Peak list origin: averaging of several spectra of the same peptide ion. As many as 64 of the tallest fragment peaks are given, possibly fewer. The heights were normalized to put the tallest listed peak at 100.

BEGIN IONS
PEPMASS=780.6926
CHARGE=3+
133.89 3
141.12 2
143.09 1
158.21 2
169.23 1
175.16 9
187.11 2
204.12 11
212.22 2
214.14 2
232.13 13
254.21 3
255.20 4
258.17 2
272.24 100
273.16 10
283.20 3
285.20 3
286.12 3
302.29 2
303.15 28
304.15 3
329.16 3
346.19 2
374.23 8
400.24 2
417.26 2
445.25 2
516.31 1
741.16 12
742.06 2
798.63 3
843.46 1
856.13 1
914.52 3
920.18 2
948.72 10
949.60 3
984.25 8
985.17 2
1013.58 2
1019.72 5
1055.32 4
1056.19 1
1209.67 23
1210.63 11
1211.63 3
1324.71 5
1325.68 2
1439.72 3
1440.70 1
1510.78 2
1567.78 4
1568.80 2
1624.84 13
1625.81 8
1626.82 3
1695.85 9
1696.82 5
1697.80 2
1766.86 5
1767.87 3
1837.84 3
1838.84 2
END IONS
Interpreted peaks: 175.16 (y_1 +R), 272.24 (y_2 +P), 516.31 (y_4 +ED), 741.16 (y_13^2), 798.63 (y_14^2 +D), 920.18 (y_17^2 +GAD), 948.72 (y_18^2 +G), 984.25 (y_19^2 +A), 1019.72 (y_20^2 +A), 1055.32 (y_21^2 +A), 232.13 (b_2 +C[Carbamidomethyl]A), 303.15 (b_3 +A), 374.23 (b_4 +A), 445.25 (b_5 +A), 254.21 (y_2-H2O), 255.20 (y_2-NH3), 285.20 (b_3-H2O), 286.12 (b_3-NH3), 204.12 (a_2)
Candidate sequences:
#1 C[Carbamidomethyl]AAAAGGADDPVVANNVRDEDPR	0.99
Modifications: carbamidomethylation on C1
Elemental formula: C93H150N32O37S
Share of listed intensity explained: 57%
Backbone bonds with an ion: 10 of 22

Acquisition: Species: Zea mays. Fragmentation | HCD. MS2 resolution: low (0.5 m/z tolerance).